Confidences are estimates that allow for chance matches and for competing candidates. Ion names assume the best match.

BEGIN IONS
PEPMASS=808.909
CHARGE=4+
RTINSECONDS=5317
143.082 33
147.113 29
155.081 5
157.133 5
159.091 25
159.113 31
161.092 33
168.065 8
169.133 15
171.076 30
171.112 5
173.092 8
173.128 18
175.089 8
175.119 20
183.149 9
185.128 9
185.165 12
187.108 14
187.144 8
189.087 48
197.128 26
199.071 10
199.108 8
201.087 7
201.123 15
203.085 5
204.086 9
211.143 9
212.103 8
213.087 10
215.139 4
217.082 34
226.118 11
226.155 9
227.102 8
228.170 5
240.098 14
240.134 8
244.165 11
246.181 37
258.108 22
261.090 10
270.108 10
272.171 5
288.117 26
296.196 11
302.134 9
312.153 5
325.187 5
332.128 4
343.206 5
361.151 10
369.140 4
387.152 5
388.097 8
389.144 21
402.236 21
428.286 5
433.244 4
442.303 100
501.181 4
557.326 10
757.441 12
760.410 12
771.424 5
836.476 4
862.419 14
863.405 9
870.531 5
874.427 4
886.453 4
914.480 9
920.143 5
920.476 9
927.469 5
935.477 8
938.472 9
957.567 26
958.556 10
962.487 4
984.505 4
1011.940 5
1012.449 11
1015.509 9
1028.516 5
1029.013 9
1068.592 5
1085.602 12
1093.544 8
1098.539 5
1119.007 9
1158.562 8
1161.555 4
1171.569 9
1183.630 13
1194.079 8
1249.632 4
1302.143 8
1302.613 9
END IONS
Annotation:
147.113 → y1 +K
246.181 → y2 +V
173.128 → y3^2+ +V
442.303 → y4 +P
557.326 → y5 +D
757.441 → y7 +TV
870.531 → y8 +L
957.567 → y9 +S
1085.602 → y10 +Q
1015.509 → y26^3+
189.087 → b2 +ST
228.170 → y2-H2O
1068.592 → y10-NH3
171.076 → b2-H2O
258.108 → b3-H2O
387.152 → b4-H2O
161.092 → a2
270.108 → internal-SEA-H2O
288.117 → internal-SEA
296.196 → internal-PVV
312.153 → internal-VDP
332.128 → internal-EAM
159.091 → Imm-W
ID: STSEAMEWMNNRLNLQNKQSLTVDPVVK
Confidence in the match: high
Mods: none
Molecular formula: C137H226N40O46S2
Calculated mass: 3231.6016 Da
Cleavages seen: 10 of 27
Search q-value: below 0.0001
Order taken from the database: S1-T2, S3-K18, T22-V23

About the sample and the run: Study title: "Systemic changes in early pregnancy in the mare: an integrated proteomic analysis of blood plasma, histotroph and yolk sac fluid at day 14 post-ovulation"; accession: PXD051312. Sample source (organism): Equus caballus. Enzymatic digestion was performed using trypsin. MS2 fragmentation method: HCD.